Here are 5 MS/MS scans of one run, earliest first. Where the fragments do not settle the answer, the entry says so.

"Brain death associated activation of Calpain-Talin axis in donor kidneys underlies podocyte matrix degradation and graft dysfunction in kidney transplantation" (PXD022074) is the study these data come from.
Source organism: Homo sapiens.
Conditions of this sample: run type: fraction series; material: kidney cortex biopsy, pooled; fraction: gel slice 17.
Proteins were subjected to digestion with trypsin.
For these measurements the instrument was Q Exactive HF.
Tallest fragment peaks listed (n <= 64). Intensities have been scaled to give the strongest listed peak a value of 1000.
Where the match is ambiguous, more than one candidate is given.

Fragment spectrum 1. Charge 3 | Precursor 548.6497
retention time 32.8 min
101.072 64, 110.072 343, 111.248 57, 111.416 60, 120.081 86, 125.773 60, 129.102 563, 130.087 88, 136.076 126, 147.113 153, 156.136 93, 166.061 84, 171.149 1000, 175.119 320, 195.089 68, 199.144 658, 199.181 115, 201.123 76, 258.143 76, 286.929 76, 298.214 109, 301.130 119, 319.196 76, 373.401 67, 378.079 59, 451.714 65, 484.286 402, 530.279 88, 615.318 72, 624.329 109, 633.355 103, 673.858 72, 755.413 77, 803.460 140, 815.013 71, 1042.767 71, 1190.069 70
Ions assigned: 147.113 -> y1 | 319.196 -> y3 | 633.355 -> y6 | 803.460 -> y8 | 624.329 -> y13++ | 673.858 -> y14++ | 199.144 -> b2 | 298.214 -> b3 | 129.102 -> y1-H2O | 130.087 -> y1-NH3 | 201.123 -> y2-NH3 | 615.318 -> y13-H2O++ | 171.149 -> a2 | 258.143 -> int. KE
ID: VVVVTGANTGIGKETAK - fairly confident
Protein match: Retinol dehydrogenase 11 (RDH11, Q8TC12)
Protein positions: 43-59
Neutral mass: 1642.927 Da

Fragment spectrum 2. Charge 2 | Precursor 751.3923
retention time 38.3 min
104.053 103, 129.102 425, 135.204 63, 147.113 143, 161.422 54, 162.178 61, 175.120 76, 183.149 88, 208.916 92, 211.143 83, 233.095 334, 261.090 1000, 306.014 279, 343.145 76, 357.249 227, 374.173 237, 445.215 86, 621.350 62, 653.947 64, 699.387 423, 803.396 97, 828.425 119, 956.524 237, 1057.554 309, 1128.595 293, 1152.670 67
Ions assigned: 147.113 -> y1 | 357.249 -> y3 | 699.387 -> y6 | 828.425 -> y7 | 956.524 -> y8 | 1128.595 -> y10 | 621.350 -> y11++ | 261.090 -> b2 | 374.173 -> b3 | 445.215 -> b4 | 803.396 -> b7 | 129.102 -> y1-H2O | 233.095 -> a2 | 183.149 -> int. PI-CO | 211.143 -> int. PI | 343.145 -> int. PMN | 104.053 -> Imm-M
ID: MEIATKEPMNPIK - confident
Protein match: Inorganic pyrophosphatase 2, mitochondrial (PPA2, Q9H2U2)
Protein positions: 106-118
Neutral mass: 1500.770 Da

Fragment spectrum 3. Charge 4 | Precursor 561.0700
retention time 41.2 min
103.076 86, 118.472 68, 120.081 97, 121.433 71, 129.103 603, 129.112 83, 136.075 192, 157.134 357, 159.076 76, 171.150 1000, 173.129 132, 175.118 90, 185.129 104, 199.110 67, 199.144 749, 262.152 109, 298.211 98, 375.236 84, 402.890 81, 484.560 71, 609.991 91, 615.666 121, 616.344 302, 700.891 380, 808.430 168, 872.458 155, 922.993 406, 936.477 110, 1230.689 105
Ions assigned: 175.118 -> y1 | 616.344 -> y5 | 1230.689 -> y11 | 700.891 -> y13++ | 808.430 -> y15++ | 872.458 -> y17++ | 922.993 -> y18++ | 615.666 -> y18+++ | 199.144 -> b2 | 298.211 -> b3 | 171.150 -> a2 | 157.134 -> int. LA-CO | 159.076 -> int. TG | 185.129 -> int. LA | 129.112 -> Imm-R
ID: VVVVTGANTGIGKETAKELAQR - fairly confident
Protein match: Retinol dehydrogenase 11 (RDH11, Q8TC12)
Protein positions: 43-64
Neutral mass: 2240.251 Da

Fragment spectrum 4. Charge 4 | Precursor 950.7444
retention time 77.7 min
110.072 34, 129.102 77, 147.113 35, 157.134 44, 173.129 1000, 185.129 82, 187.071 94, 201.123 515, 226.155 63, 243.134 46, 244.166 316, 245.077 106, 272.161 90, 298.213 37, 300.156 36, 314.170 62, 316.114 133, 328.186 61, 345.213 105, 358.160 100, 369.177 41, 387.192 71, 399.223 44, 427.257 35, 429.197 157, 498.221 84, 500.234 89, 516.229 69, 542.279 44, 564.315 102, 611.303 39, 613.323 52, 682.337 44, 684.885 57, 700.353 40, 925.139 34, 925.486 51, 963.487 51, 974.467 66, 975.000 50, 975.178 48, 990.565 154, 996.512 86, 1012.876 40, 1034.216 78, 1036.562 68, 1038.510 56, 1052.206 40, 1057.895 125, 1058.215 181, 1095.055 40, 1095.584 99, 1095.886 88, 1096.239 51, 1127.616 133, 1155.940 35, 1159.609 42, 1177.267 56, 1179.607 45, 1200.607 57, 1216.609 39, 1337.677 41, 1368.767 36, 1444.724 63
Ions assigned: 147.113 -> y1 | 244.166 -> y2 | 345.213 -> y3 | 990.565 -> y9 | 1127.616 -> y10 | 564.315 -> y10++ | 1368.767 -> y12 | 684.885 -> y12++ | 974.467 -> y17++ | 1038.510 -> y18++ | 1095.055 -> y19++ | 1337.677 -> y23++ | 925.139 -> y24+++ | 1444.724 -> y25++ | 963.487 -> y25+++ | 996.512 -> y26+++ | 1034.216 -> y27+++ | 1057.895 -> y28+++ | 1095.584 -> y29+++ | 1200.607 -> y32+++ | 201.123 -> b2 | 272.161 -> b3 | 387.192 -> b4 | 516.229 -> b5 | 700.353 -> b7 | 1216.609 -> b22++ | 129.102 -> y1-H2O | 226.155 -> y2-H2O | 328.186 -> y3-NH3 | 369.177 -> b4-H2O | 498.221 -> b5-H2O | 611.303 -> b6-H2O | 682.337 -> b7-H2O | 173.129 -> a2 | 157.134 -> int. LA-CO | 185.129 -> int. LA | 187.071 -> int. AD | 243.134 -> int. EL | 245.077 -> int. DE | 298.213 -> int. LAL | 300.156 -> int. LAD | 314.170 -> int. ELA | 316.114 -> int. ADE | 358.160 -> int. DEL | 399.223 -> int. ALVD | 427.257 -> int. ELAL | 429.197 -> int. LADE | 110.072 -> Imm-H
ID: SLADELALVDVLEDKLKGEM(+15.99)MDLQHGSLFLQTPK - tentative; or SLADELALVDVLEDKLKGEMM(+15.99)DLQHGSLFLQTPK - tentative
The fragments leave the site open.
Protein match: L-lactate dehydrogenase B chain (LDHB, P07195)
Protein positions: 44-77
Neutral mass: 3798.948 Da

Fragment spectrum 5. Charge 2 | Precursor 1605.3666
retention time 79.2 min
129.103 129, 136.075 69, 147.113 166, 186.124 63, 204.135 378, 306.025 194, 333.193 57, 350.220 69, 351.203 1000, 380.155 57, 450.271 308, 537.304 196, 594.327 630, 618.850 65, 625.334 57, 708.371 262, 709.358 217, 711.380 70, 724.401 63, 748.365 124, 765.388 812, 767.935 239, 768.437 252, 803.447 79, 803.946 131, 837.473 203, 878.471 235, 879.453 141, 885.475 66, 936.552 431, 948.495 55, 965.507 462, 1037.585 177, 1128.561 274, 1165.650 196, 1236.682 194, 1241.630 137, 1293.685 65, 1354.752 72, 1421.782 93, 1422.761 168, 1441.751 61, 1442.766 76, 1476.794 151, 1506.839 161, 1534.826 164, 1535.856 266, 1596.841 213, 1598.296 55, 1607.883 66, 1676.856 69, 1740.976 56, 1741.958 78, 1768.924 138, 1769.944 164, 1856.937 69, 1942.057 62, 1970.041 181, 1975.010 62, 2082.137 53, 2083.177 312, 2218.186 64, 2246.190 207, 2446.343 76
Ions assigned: 147.113 -> y1 | 204.135 -> y2 | 351.203 -> y3 | 450.271 -> y4 | 537.304 -> y5 | 594.327 -> y6 | 708.371 -> y7 | 765.388 -> y8 | 878.471 -> y9 | 965.507 -> y10 | 1128.561 -> y11 | 1241.630 -> y12 | 1354.752 -> y13 | 1441.751 -> y14 | 625.334 -> b5 | 724.401 -> b6 | 837.473 -> b7 | 936.552 -> b8 | 1037.585 -> b9 | 1165.650 -> b11 | 1236.682 -> b12 | 1421.782 -> b14 | 767.935 -> b15++ | 803.447 -> b16++ | 1768.924 -> b17 | 2082.137 -> b20 | 129.103 -> y1-H2O | 186.124 -> y2-H2O | 333.193 -> y3-H2O | 748.365 -> y8-NH3 | 948.495 -> y10-NH3 | 1596.841 -> precursor-NH3++ | 136.075 -> Imm-Y | 768.437 -> b15++ M+1 | 803.946 -> b16++ M+1 | 1442.766 -> y14 M+1
ID: (+42.01)-SEPIRVLVTGAAGQIAYSLLYSIGNGSVFGK - confident
Protein match: Malate dehydrogenase, cytoplasmic (MDH1, P40925)
Protein positions: 2-32
Neutral mass: 3208.719 Da